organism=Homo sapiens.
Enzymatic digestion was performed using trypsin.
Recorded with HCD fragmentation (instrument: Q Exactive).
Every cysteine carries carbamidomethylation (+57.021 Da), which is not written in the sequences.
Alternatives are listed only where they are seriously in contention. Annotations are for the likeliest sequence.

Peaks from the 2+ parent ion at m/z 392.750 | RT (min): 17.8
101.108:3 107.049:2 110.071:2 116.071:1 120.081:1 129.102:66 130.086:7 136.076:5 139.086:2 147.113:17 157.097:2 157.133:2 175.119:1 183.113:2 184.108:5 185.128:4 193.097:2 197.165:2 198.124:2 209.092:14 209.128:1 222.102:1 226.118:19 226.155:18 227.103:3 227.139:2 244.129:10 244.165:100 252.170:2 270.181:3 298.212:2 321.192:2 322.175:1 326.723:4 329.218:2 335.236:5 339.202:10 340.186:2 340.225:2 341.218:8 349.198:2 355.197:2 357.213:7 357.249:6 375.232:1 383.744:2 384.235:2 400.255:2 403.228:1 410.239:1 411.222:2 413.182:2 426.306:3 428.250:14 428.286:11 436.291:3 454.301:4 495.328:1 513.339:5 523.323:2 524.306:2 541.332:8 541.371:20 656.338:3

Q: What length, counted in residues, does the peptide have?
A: Length: 7 residues.

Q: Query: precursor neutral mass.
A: The expression (m/z − 1.00728) × 2 evaluates to 783.485 Da.

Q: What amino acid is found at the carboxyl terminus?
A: Lysine, i.e. K.

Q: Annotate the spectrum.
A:
ion	m/z
immonium K	101.108
y1-H2O	129.102
y1-NH3	130.086
y1	147.113
internal LA-CO	157.133
internal LA	185.128
b2-H2O	226.118
y2-H2O	226.155
b2-NH3	227.103
y2-NH3	227.139
b2	244.129
y2	244.165
internal LAI	298.212
y6-NH3++	326.723
a3	329.218
y6++	335.236
b3-H2O	339.202
b3-NH3	340.186
y3-NH3	340.225
b3	357.213
y3	357.249
prec-H2O++	383.744
prec-NH3++	384.235
a4	400.255
b4-H2O	410.239
b4-NH3	411.222
internal KLAI	426.306
b4	428.250
y4	428.286
a5	513.339
b5-H2O	523.323
b5-NH3	524.306
b5	541.332
y5	541.371

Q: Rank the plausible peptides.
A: DKLAIPK - very strong